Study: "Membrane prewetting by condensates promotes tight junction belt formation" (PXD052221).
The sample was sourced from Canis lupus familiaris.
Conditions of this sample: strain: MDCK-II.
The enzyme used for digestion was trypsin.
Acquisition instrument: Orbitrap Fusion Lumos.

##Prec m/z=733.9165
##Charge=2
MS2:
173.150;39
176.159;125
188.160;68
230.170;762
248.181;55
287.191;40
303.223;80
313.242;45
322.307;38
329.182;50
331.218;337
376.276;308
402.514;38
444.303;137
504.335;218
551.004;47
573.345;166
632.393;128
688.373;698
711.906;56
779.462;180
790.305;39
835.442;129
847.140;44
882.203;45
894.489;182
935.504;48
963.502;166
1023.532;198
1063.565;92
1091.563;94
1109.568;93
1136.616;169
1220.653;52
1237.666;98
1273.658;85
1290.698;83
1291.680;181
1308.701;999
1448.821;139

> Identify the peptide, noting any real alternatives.
(tmt)-TIEDFQQK(tmt)
Certainty: high, 99%

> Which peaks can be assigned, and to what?
230.170 intact tag, 303.223 a(1), 331.218 b(1), 376.276 y(1), 444.303 b(2), 504.335 y(2), 573.345 b(3), 632.393 y(3), 688.373 b(4), 779.462 y(4), 835.442 b(5), 894.489 y(5), 935.504 a(6), 963.502 b(6), 1023.532 y(6), 1063.565 a(7), 1091.563 b(7), 1136.616 y(7)

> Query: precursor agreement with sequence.
The m/z should be 733.9164 in theory, so the error is +0.1 ppm.

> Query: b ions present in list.
b1, b2, b3, b4, b5, b6 and b7.

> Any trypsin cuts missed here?
No, none.

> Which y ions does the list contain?
y1, y2, y3, y4, y5, y6 and y7.